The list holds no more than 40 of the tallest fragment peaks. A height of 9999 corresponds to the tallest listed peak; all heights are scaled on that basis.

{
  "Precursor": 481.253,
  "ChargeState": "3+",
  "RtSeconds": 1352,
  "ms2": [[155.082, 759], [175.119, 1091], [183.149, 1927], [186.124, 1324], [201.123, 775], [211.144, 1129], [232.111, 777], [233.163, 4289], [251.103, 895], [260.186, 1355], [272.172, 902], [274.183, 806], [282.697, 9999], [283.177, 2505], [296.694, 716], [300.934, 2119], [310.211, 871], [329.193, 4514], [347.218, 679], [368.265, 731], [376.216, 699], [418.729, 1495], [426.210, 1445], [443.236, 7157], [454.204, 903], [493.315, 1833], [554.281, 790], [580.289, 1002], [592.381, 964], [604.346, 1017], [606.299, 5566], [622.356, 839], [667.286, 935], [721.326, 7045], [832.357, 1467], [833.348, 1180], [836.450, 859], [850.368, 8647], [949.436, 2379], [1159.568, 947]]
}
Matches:
1) PGKPIVEDYNGPR (high)
Chemical formula: C64H100N18O20; Calculated mass: 1440.7361 Da; Bonds covered: 10 of 12; Observed mass: 1440.737 Da; Residues whose order the peaks leave open: P1-G2, P4-I5
Marked peaks:
  155.082 b2
  175.119 y1
  183.149 int PI-CO
  186.124 int GK
  211.144 int PI
  272.172 y2
  283.177 b3
  296.694 b6++
  310.211 int PIV
  329.193 y3
  418.729 b8++
  426.210 y4-NH3
  443.236 y4
  493.315 b5
  554.281 int PIVED
  580.289 y10++
  592.381 b6
  606.299 y5
  721.326 y6
  832.357 y7-H2O
  833.348 y7-NH3
  836.450 b8
  850.368 y7
  949.436 y8
  1159.568 y10

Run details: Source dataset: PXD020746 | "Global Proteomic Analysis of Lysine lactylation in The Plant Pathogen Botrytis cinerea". The sample: organism: Botrytis cinerea; strain: B05.10; material: mycelium; genotype: wild type; medium: YEPD; extract: anti-lactyllysine enriched tryptic peptides. The proteins had been digested by trypsin. The instrument in this experiment was Q Exactive HF; ions were fragmented by HCD.